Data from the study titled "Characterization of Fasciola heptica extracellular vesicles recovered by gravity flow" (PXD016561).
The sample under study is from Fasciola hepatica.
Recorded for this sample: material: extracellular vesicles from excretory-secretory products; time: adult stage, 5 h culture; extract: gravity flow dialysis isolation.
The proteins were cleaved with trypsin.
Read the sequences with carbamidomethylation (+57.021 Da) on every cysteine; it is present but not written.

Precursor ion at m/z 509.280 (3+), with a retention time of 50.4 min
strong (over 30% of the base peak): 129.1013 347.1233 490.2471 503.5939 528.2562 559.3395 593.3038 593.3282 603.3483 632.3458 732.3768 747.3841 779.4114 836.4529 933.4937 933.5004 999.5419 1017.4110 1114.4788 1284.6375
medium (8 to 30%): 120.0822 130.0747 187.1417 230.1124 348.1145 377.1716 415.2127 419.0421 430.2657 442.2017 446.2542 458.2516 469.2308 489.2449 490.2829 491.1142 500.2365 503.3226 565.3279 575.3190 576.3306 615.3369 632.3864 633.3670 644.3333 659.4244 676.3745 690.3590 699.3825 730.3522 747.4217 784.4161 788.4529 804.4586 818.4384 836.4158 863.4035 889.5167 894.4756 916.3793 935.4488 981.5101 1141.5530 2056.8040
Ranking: {"KITSYPGFEDKLK": 0.99}
Mods: none
Elemental formula: C71H112N16O21
Measured neutral mass: 1524.818 Da
Assignments: y8 at 933.5004 | b5 at 593.3282 | y7 at 836.4529 | y11 at 1284.6375 | y1-H2O at 129.1013 | b4 at 430.2657 | b8 at 894.4756 | y4 at 503.3226 | imm(F) at 120.0822 | y7-H2O at 818.4384 | y5-NH3 at 615.3369 | b12++ at 690.3590 | y12++ at 699.3825 | b5-H2O at 575.3190 | y8-H2O++ at 458.2516